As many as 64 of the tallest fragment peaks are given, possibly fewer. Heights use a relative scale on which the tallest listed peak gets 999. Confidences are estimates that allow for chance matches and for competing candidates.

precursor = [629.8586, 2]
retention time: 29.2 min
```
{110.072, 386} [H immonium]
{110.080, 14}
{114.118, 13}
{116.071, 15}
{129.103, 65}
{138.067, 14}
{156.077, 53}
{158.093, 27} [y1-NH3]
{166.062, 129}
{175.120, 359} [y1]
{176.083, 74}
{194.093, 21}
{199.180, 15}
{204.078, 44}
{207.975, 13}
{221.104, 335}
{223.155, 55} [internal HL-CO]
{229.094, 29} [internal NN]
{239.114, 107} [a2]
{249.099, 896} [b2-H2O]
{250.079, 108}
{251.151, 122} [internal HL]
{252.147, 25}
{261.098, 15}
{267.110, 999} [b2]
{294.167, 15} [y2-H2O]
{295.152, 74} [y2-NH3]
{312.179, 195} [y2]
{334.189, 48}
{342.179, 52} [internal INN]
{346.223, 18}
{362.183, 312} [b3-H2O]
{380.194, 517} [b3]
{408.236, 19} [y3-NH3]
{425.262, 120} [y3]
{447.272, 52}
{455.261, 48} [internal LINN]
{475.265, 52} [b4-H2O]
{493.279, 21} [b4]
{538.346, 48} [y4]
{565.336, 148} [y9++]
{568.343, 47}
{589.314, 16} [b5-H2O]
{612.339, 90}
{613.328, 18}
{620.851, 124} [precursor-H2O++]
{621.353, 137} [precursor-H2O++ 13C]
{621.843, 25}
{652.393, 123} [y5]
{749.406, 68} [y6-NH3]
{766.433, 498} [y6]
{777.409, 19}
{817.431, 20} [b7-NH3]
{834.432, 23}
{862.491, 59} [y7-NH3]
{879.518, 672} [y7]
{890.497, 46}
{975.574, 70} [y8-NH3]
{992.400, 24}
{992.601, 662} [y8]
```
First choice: EHLINNLIHR
Match probability: 0.99
Other candidates: -
Formula: C55H91N19O15 | Explained intensity: 84% | Backbone bonds with an ion: 9 of 9 | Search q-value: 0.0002 | From protein: Large ribosomal subunit protein uL30 (rpl7, P11874) | Residues: 235-244 | Organism: Dictyostelium discoideum | Order not shown by the fragments: none

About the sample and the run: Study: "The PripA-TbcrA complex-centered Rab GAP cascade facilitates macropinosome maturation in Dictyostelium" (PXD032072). Taxonomy: Dictyostelium discoideum. For digestion, trypsin was used. Instrument: Q Exactive (fragmentation by HCD).